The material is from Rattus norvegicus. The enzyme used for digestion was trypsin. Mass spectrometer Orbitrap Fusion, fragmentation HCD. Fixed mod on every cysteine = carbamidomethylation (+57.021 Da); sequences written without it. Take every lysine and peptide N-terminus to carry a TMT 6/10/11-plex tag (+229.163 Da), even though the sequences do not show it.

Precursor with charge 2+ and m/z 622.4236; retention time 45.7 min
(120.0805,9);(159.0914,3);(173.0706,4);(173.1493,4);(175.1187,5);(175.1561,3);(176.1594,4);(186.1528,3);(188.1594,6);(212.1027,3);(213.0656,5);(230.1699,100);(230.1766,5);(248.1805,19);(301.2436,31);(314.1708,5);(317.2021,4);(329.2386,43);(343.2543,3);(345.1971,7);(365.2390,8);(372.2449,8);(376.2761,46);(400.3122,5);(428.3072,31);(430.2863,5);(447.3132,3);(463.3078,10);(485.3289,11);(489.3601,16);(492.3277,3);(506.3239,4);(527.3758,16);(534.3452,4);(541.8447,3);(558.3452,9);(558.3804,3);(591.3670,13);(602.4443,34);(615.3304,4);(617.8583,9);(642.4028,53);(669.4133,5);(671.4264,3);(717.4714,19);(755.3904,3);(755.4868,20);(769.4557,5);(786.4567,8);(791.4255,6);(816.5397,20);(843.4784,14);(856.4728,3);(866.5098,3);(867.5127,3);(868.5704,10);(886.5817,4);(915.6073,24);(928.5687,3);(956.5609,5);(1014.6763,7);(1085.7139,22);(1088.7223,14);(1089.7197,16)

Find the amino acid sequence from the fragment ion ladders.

With m/z 622.4236 and charge 2+, the precursor has a neutral mass of 1242.833 Da.

Beginning at water plus a proton (19.018), read the y ions from the C-terminus:
y1 376.2761: +357.2583 = K(+229.16)
y2 489.3601: +113.0840 = L/I
y3 602.4443: +113.0842 = L/I
y4 717.4714: +115.0271 = D
y5 816.5397: +99.0683 = V
y6 915.6073: +99.0676 = V
Delta mass, final y ion to intact peptide (MH+): 328.23 = V with the terminal +229.16

The b ladder begins at 1.007 (a proton) and is read from the N-terminus:
b1 329.2386: +328.2313 = V with the terminal +229.16
b2 428.3072: +99.0686 = V
b3 527.3758: +99.0686 = V
b4 642.4028: +115.0270 = D
b5 755.4868: +113.0840 = L/I
b6 868.5704: +113.0836 = L/I
Mass difference, last b ion to MH+ minus H2O: 357.26 = K(+229.16)

Assigned peptide VVVDLLK, theoretical mass 1242.832 Da. Note that the steps do not separate L from I.

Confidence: very high
Labelled peaks:
- whole tag, 230.17
- a1, 301.24
- VVD internal, 314.17
- b1, 329.24
- y1, 376.28
- a2, 400.31
- b2, 428.31
- y2, 489.36
- b3, 527.38
- y3, 602.44
- b4, 642.40
- y4, 717.47
- b5, 755.49
- y5, 816.54
- b6, 868.57
- y6, 915.61